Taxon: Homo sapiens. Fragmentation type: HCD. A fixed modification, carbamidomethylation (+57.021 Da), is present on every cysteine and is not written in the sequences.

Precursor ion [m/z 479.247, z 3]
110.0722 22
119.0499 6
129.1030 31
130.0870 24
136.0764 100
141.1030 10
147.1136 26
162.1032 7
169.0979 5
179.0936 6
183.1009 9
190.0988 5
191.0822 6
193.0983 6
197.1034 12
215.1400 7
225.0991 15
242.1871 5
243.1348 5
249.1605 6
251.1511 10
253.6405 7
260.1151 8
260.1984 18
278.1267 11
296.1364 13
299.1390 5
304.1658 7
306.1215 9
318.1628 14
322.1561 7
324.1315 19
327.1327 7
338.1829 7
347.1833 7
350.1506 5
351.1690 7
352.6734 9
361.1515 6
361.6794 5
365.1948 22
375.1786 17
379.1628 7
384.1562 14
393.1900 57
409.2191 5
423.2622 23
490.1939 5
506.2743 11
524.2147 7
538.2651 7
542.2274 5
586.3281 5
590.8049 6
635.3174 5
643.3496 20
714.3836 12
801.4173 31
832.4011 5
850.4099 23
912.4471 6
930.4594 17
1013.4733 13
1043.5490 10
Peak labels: 110.0722 H immonium; 129.1030 y(1)-H2O; 130.0870 y(1)-NH3; 136.0764 Y immonium; 141.1030 a(2); 147.1136 y(1); 169.0979 b(2); 197.1034 int(SH-CO); 215.1400 int(LE-CO); 225.0991 int(SH); 242.1871 y(2)-H2O; 243.1348 int(LE); 251.1511 int(HL); 253.6405 b(5)(2+); 260.1984 y(2); 278.1267 int(ASH-H2O); 296.1364 int(ASH); 299.1390 int(YY-CO); 318.1628 b(6)(2+); 327.1327 int(YY); 338.1829 int(SHL); 352.6734 b(7)-H2O(2+); 361.6794 b(7)(2+); 365.1948 a(4); 375.1786 b(4)-H2O; 379.1628 int(SAGY); 384.1562 int(GYY); 393.1900 b(4); 409.2191 int(ASHL); 423.2622 y(3); 506.2743 b(5); 586.3281 y(4); 590.8049 y(10)(2+); 635.3174 b(6); 643.3496 y(5); 714.3836 y(6); 801.4173 y(7); 832.4011 b(9)-H2O; 850.4099 b(9); 912.4471 y(8)-H2O; 930.4594 y(8); 1013.4733 b(10); 1043.5490 y(9)
Match: PASHLESAGYYLK 99%
PTMs: none | Molecular formula: C66H98N16O20 | Monoisotopic mass: 1434.7143 Da | Share of listed intensity explained: 82% | Bond coverage: 11 of 12 | Protein's organism: Homo sapiens | Measured neutral mass: 1434.719 Da | Residues whose order the peaks leave open: P1-A2